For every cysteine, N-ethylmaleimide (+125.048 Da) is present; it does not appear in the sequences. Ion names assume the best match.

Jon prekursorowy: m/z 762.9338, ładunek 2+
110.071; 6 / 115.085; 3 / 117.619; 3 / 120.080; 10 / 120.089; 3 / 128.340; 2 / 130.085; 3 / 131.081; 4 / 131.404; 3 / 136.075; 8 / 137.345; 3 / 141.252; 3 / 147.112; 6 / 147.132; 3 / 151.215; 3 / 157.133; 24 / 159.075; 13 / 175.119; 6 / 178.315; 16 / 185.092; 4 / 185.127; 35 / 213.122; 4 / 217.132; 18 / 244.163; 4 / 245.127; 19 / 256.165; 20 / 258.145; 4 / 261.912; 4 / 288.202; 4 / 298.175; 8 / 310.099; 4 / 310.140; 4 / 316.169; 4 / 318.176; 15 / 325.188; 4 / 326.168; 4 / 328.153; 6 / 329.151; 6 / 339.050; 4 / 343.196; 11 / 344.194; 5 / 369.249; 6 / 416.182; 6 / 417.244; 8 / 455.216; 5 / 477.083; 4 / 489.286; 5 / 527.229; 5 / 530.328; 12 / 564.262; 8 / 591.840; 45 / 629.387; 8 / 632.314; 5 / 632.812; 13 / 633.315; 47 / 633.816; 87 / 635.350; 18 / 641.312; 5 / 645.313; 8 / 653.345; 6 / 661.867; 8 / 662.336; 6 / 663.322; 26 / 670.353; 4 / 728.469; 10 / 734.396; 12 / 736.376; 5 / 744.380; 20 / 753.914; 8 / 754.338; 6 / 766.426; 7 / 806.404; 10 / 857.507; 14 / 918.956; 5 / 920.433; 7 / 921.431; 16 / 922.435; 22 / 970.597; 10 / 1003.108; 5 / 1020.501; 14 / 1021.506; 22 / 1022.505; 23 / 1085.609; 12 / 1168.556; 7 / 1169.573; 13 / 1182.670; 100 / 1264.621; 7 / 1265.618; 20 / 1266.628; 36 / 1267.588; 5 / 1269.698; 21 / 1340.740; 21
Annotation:
- y1 +K, 147.112
- y3 +GN, 318.176
- y4 +V, 417.244
- y5 +I, 530.328
- y6 +V, 629.387
- y7 +V, 728.469
- y8 +E, 857.507
- y9 +L, 970.597
- y10 +D, 1085.609
- y11 +P, 1182.670
- y11^2, 591.840
- y12 +S, 1269.698
- y12^2, 635.350
- y13 +A, 1340.740
- b2 +AL, 185.127
- b3 +A, 256.165
- b4 +S, 343.196
- y1-17, 130.085
- y13-18^2, 661.867
- b4-18, 325.188
- a2, 157.133
- PDL internal, 326.168
- VIVG internal, 369.249
- PDLEVV internal, 653.345
Peptide call: ALASPDLEVVIVGNK
Posterior probability: 0.99
Formula: C68H117N17O22; Precursor error: -1.9 ppm; Intensity explained: 38%; Cleavages seen: 12 of 14; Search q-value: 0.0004; Neutral mass: 1523.853 Da

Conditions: Species in the dataset: Yarrowia lipolytica and Rhodotorula toruloides. Sample conditions: strain: IFO0880; material: cells; method: label-free data-dependent acquisition, Orbitrap Fusion Lumos. Digestion protease: trypsin. Precursor fragmentation: HCD.